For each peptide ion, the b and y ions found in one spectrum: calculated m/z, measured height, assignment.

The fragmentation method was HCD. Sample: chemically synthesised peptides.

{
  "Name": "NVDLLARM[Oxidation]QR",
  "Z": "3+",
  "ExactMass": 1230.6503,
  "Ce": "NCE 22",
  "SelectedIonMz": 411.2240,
  "data": [[175.1190, 1, "y1"], [214.1186, 7, "b2"], [303.1775, 1, "y2"], [303.6606, 1, "y4^2"], [329.1456, 1, "b3"], [339.1792, 10, "y5^2"], [395.7213, 8, "y6^2"], [450.2129, 1, "y3"], [452.2633, 15, "y7^2"], [509.7768, 100, "y8^2"], [559.3110, 10, "y9^2"]]
}

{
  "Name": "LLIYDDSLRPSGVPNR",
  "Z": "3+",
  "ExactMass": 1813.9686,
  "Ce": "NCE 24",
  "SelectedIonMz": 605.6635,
  "data": [[175.1190, 1, "y1"], [227.1754, 32, "b2"], [340.2595, 6, "b3"], [363.6983, 1, "y7^2"], [386.2146, 1, "y3"], [441.7488, 1, "y8^2"], [498.2909, 1, "y9^2"], [503.3228, 1, "b4"], [541.8069, 4, "y10^2"], [542.3045, 2, "y5"], [545.3006, 1, "b9^2"], [599.3204, 7, "y11^2"], [618.3497, 1, "b5"], [629.3365, 1, "y6"], [656.8339, 23, "y12^2"], [715.3879, 1, "b13^2"], [726.3893, 2, "y7"], [738.3655, 74, "y13^2"], [794.9075, 100, "y14^2"], [851.4496, 9, "y15^2"], [1089.5939, 1, "b9"]]
}

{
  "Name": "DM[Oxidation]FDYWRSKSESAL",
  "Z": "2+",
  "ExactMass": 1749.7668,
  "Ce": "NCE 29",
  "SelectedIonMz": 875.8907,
  "data": [[132.1019, 8, "y1"], [203.1390, 9, "y2"], [263.0696, 100, "b2"], [290.1711, 12, "y3"], [410.1380, 19, "b3"], [419.2137, 4, "y4"], [506.2457, 8, "y5"], [525.1650, 39, "b4"], [613.8118, 34, "y10^2"], [634.3406, 4, "y6"], [666.7875, 13, "b10^2"], [671.3253, 12, "y11^2"], [688.2283, 11, "b5"], [721.3727, 11, "y7"], [731.3088, 31, "b11^2"], [744.8595, 34, "y12^2"], [774.8248, 22, "b12^2"], [810.3434, 28, "b13^2"], [818.3772, 39, "y13^2"], [877.4738, 29, "y8"], [1030.4087, 16, "b7"], [1063.5531, 38, "y9"], [1117.4408, 8, "b8"], [1226.6165, 37, "y10"], [1245.5358, 22, "b9"], [1332.5677, 8, "b10"], [1341.6433, 28, "y11"], [1461.6104, 8, "b11"], [1488.7118, 28, "y12"]]
}

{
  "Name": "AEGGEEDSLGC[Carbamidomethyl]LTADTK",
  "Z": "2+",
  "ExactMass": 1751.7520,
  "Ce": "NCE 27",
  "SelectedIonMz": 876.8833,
  "data": [[147.1128, 6, "y1"], [201.0870, 18, "b2"], [248.1605, 28, "y2"], [258.1085, 7, "b3"], [315.1299, 8, "b4"], [363.1874, 20, "y3"], [434.2245, 26, "y4"], [444.1725, 11, "b5"], [535.2722, 34, "y5"], [573.2151, 7, "b6"], [648.3563, 17, "y6"], [655.3007, 1, "y12^2"], [688.2421, 12, "b7"], [748.3327, 2, "y14^2"], [775.2740, 5, "b8"], [776.8434, 11, "y15^2"], [808.3869, 16, "y7"], [841.3647, 4, "y16^2"], [865.4084, 100, "y8"], [888.3582, 7, "b9"], [945.3796, 3, "b10"], [978.4924, 30, "y9"], [1065.5245, 38, "y10"], [1105.4103, 3, "b11"], [1180.5514, 42, "y11"], [1218.4943, 3, "b12"], [1309.5940, 34, "y12"], [1319.5420, 2, "b13"], [1390.5791, 1, "b14"], [1438.6366, 6, "y13"], [1495.6581, 5, "y14"], [1505.6061, 4, "b15"], [1552.6796, 14, "y15"]]
}

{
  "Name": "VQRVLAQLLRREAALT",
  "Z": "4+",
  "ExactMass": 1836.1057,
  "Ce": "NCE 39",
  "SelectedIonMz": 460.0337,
  "data": [[120.0655, 34, "y1"], [192.6213, 10, "b3^2"], [228.1343, 4, "b2"], [233.1496, 8, "y2"], [242.1555, 5, "b4^2"], [384.2354, 38, "b3"], [445.2895, 5, "b11^3"], [465.2800, 3, "y8^2"], [483.3038, 17, "b4"], [488.3037, 18, "b12^3"], [511.9827, 10, "b13^3"], [521.8220, 11, "y9^2"], [535.6617, 12, "b14^3"], [537.3336, 17, "y14^3"], [580.0197, 100, "y15^3"], [585.8513, 21, "y10^2"], [596.3879, 10, "b5"], [621.3699, 51, "y11^2"], [667.4250, 11, "b6"], [667.4306, 11, "b11^2"], [677.9119, 28, "y12^2"], [727.4461, 21, "y13^2"], [731.9519, 10, "b12^2"], [767.4705, 5, "b13^2"], [795.4835, 4, "b7"], [802.9890, 3, "b14^2"], [805.4966, 2, "y14^2"]]
}